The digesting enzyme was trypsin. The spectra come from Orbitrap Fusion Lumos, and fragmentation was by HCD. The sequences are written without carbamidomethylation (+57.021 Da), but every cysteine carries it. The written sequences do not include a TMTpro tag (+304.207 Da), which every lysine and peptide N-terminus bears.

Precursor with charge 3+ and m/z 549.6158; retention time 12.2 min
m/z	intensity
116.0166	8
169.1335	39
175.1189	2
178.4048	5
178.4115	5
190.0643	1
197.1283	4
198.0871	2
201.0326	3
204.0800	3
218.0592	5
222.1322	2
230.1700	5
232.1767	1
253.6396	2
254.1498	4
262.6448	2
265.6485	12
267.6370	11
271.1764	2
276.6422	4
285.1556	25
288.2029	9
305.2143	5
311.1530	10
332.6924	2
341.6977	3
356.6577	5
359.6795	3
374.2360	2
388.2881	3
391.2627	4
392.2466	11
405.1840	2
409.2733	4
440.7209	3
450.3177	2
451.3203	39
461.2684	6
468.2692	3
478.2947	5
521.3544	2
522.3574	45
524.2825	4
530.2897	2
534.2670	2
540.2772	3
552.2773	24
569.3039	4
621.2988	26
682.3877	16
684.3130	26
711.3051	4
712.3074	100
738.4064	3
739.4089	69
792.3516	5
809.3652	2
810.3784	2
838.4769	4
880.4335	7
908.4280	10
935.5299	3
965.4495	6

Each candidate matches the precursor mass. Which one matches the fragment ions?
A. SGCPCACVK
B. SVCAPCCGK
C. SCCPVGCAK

Candidate C: SCCPVGCAK.

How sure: 99%
Matched peaks: b3 712.31, y4 739.41, y2 522.36, int(PV-28) 169.13, y1 451.32, a3 684.31, b2 552.28, y3 682.39, b1 392.25, b5 908.43, a5 880.43, b6 965.45, intact tag 305.21, int(GC) 218.06, y5 838.48, int(PVG) 254.15, int(PV) 197.13, a2 524.28, y6^2 468.27, y3^2 341.70, y6 935.53, b4 809.37, b2-18 534.27, int(GC-28) 190.06